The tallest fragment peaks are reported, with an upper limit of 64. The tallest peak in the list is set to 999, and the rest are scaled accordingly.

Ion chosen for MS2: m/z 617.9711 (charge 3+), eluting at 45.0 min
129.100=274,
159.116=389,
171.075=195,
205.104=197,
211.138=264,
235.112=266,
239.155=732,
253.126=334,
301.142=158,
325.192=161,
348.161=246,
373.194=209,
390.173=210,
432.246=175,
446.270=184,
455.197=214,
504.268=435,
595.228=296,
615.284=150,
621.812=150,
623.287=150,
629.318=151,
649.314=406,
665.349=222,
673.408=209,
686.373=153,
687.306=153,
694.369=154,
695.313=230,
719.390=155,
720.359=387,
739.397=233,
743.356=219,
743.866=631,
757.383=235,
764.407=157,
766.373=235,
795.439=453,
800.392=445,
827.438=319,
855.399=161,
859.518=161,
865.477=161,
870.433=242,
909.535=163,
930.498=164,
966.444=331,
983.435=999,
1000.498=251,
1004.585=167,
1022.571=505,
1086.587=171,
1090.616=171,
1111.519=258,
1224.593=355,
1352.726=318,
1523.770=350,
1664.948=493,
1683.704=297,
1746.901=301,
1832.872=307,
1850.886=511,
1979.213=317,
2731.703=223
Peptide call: DMPHNQFIKMMIIFS
Estimated probability: 0.99
Mods: none | Elemental formula: C84H130N20O21S3 | Theoretical neutral mass: 1850.8882 Da | Mass error: +1.8 ppm | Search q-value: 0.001 | Source protein: Lysosomal-associated transmembrane protein 5 (LAPTM5, Q13571) | Position in protein: 178-192 | Precursor neutral mass: 1850.891 Da | Order not fixed by the main ion series: D1-H4, Q6-I8
Assignments: 253.126 is y2+; 629.318 is y10++; 686.373 is y11++; 595.228 is b5+; 983.435 is b8+; 1111.519 is b9+; 621.812 is b10++; 687.306 is b11++; 743.866 is b12++; 800.392 is b13++; 1746.901 is b14+; 235.112 is y2-H2O+; 966.444 is b8-NH3+; 1224.593 is b10-H2O+; 390.173 is internal NQF; 504.268 is internal IKMM

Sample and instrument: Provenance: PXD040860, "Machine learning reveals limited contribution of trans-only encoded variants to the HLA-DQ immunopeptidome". The sample material stems from Homo sapiens. Experimental condition: run type: fraction series; strain: IHW09013; material: HLA-homozygous B lymphoblastoid cells; medium: RPMI with 15% fetal bovine serum and sodium pyruvate; extract: HLA-DQ-bound peptides (SPVL3 antibody affinity eluate); fraction: RP-HPLC fraction 28. Undigested sample; no protease applied. Instrument = TripleTOF 5600.